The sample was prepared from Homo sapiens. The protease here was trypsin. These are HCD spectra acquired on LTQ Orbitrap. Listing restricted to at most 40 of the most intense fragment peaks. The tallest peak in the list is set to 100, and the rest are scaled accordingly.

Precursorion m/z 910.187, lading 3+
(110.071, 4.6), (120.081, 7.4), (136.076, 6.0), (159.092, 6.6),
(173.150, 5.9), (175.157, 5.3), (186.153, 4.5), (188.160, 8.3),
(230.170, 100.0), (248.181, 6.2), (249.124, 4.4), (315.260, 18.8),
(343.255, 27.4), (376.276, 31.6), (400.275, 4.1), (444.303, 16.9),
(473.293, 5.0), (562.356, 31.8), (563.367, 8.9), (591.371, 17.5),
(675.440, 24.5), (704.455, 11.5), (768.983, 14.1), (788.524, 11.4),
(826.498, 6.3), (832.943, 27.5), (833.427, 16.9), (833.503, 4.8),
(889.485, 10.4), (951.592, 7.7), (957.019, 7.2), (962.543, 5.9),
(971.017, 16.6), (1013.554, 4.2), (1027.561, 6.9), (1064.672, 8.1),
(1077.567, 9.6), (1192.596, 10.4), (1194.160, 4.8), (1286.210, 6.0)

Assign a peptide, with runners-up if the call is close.
[TMT6plex]-LTFLEEDDK[TMT6plex]DLYILWK[TMT6plex] (0.99)

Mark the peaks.
F immonium at 120.081, Y immonium at 136.076, W immonium at 159.092, cleaved tag at 230.170, TF internal at 249.124, a_1 at 315.260, b_1 at 343.255, y_1 at 376.276, b_2 at 444.303, DK[TMT6plex] internal at 473.293, y_2 at 562.356, b_3 at 591.371, y_3 at 675.440, b_4 at 704.455, y_8(2+) at 768.983, y_4 at 788.524, y_9(2+) at 826.498, b_10(2+) at 832.943, b_5 at 833.503, b_11(2+) at 889.485, y_5 at 951.592, b_6 at 962.543, b_12(2+) at 971.017, b_13(2+) at 1027.561, y_6 at 1064.672, b_7 at 1077.567, b_8 at 1192.596

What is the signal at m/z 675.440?
The signal at m/z 675.440 corresponds to y_3, namely the last 3 residues (LWK), charge 1+.

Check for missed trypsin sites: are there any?
Yes: after K9 (1 in all).